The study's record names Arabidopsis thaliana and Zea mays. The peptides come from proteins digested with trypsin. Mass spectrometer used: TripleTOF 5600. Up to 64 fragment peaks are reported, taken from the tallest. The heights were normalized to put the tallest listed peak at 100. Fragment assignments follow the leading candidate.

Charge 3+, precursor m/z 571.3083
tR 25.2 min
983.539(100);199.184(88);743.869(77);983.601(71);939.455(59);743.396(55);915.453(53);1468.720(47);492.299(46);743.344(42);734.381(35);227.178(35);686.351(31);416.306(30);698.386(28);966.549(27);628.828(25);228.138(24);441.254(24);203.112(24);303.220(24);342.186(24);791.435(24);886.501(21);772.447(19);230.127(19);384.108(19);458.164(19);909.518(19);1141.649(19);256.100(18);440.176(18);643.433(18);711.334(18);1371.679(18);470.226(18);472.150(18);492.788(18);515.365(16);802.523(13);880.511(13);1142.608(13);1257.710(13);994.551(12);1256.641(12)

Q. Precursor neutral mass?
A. 1710.903 Da, from (m/z − 1.00728) × 3.

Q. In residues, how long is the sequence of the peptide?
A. Residue count: 15.

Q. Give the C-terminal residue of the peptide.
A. Lysine (K).

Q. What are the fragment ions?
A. 199.18 = a2, 227.18 = b2, 228.14 = int LN, 303.22 = y2, 416.31 = y3, 492.30 = y8²⁺, 515.37 = y4, 628.83 = y11²⁺, 643.43 = y5, 686.35 = y12²⁺, 711.33 = b7-H2O, 734.38 = y13-H2O²⁺, 743.34 = y13²⁺, 772.45 = y6, 886.50 = y7, 966.55 = y8-NH3, 983.54 = y8, 1141.65 = y10, 1256.64 = y11, 1371.68 = y12, 1468.72 = y13-NH3

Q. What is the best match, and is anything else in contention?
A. LLNDDGTPNEQVIRK
Conf.: secure
Alternative assignments: none in contention

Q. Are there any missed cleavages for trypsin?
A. The enzyme failed to cut after R14, giving a count of 1.

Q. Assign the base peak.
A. Identity of m/z 983.539: y8 - the last 8 residues (PNEQVIRK), charge 1+.

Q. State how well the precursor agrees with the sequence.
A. That is an error of +7.6 ppm, since the calculated m/z is 571.3040.

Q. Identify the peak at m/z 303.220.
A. The peak at m/z 303.220 is assigned to y2, which represents the last 2 residues (RK), charge 1+.